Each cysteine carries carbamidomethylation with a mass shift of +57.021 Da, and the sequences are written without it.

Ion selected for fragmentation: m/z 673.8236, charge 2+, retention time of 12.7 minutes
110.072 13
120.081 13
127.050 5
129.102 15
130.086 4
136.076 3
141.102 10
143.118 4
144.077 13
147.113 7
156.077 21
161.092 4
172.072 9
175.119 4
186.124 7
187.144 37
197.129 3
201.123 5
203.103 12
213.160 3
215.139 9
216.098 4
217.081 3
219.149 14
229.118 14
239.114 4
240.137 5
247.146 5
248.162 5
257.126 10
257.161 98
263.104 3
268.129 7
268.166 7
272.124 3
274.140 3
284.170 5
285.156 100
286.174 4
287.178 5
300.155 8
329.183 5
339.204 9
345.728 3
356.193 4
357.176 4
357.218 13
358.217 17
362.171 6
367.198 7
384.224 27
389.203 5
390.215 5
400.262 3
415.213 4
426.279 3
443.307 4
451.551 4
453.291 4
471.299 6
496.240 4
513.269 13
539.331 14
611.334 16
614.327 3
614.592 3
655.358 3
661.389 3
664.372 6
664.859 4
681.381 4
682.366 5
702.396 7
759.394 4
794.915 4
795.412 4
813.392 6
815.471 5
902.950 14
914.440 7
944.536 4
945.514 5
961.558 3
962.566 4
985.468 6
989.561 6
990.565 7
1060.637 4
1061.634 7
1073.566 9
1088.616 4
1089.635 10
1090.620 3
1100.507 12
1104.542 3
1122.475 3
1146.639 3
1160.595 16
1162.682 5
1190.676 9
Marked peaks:
147.113	y1
284.170	y2
415.213	y3
611.334	y5
813.392	y7
914.440	y8
985.468	y9
1100.507	y10
247.146	b2
362.171	b3
129.102	y1-H2O
130.086	y1-NH3
219.149	a2
110.072	immonium H
120.081	immonium F
Peptide: VFDATSDPVMHK, probability 0.90
Calculated monoisotopic mass: 1345.6336 Da | Precursor mass error: -0.7 ppm | Matched intensity: 15% | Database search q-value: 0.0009 | From protein: 26S proteasome regulatory subunit RPN1 (RPN1, P38764) | Residues: 297-308 | Species: Saccharomyces cerevisiae | Precursor neutral mass: 1345.633 Da

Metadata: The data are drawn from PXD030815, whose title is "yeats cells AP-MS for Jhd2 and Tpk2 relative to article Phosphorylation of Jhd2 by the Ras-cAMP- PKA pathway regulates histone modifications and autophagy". The sample derives from Saccharomyces cerevisiae. The sample: material: affinity-purified protein complexes from cell lysate; medium: YPD rich medium; time: grown to OD600 1.0; extract: anti-FLAG or IgG bead affinity purification, on-bead trypsin digest. Digestion: trypsin. Acquisition: HCD on Q Exactive HF.